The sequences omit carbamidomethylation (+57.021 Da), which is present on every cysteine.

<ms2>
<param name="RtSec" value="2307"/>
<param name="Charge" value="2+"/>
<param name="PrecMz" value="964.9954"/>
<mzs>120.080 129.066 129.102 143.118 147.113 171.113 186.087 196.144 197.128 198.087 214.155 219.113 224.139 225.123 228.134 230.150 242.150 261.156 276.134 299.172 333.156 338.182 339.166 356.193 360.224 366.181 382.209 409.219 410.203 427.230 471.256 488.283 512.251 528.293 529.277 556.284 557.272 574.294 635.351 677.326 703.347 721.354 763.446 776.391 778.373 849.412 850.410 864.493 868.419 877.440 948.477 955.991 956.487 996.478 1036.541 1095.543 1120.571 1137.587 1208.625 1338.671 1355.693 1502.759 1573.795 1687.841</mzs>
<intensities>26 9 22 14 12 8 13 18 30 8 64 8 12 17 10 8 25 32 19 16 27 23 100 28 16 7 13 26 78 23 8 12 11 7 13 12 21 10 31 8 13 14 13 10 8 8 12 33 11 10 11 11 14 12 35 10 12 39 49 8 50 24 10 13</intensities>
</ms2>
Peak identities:
339.166  b3-NH3
410.203  b4-NH3
214.155  a2
1355.693  y12
1208.625  y11
1137.587  y10
1036.541  y9
864.493  y7
261.156  y2
635.351  y5
356.193  b3
333.156  int(NAF)
120.080  immonium F
409.219  b4-H2O
242.150  b2
1502.759  y13
338.182  b3-H2O
427.230  b4
129.102  y1-H2O
557.272  b5-NH3
276.134  int(FQ)
225.123  b2-NH3
299.172  int(INA)
360.224  y3
956.487  parent-NH3++
186.087  int(NA)
763.446  y6
1687.841  y15
147.113  y1
488.283  y4
556.284  b5-H2O
1120.571  y10-NH3
224.139  b2-H2O
955.991  parent-H2O++
1573.795  y14
228.134  int(IN)
574.294  b5
230.150  int(TK)
1338.671  y12-NH3
471.256  y4-NH3
219.113  int(AF)
366.181  int(AFF)
Peptide: QINAFFATGDTKFQVNK (99%)
Modified residues: none; Error: -1.5 ppm; Matched intensity: 80%; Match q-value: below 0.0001; Precursor neutral mass: 1927.976 Da; Stretches of unproven order: Q1-I2, G9-D10

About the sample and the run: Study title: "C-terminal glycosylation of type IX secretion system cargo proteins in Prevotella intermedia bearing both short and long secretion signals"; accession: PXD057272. Species of origin: Prevotella intermedia ATCC 25611 = DSM 20706. The sample: strain: ATCC 25611; medium: brain-heart infusion and tryptic soy broth with hemin, vitamin K and cysteine; time: 24 h growth. The enzyme used for digestion was trypsin. The measurements were made on Orbitrap Fusion Lumos.